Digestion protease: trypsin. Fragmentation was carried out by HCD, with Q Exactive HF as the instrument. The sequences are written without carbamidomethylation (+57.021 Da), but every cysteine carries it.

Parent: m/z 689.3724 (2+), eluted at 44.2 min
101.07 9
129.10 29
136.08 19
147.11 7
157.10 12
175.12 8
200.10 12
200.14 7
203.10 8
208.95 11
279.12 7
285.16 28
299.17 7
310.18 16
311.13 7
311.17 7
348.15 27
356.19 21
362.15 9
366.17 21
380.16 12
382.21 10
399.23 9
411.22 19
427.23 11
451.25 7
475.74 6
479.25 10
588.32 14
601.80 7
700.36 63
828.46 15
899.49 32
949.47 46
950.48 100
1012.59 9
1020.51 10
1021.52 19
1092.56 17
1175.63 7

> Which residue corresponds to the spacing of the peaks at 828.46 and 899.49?
The peaks are 71.03 apart, matching alanine (A) with residue mass 71.04.

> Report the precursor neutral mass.
A neutral mass of 1376.730 Da follows from (m/z − 1.00728) × 2.

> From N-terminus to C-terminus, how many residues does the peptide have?
It contains 12 residues.

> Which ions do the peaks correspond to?
175.12 y1, 700.36 y6, 828.46 y7, 899.49 y8, 1175.63 y10, 588.32 y10 2+, 203.10 b2, 366.17 b3, 479.25 b4, 399.23 y3-H2O, 348.15 b3-H2O, 451.25 a4, 136.08 imm Y

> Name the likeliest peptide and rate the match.
TTYIAKPGEIER - 99%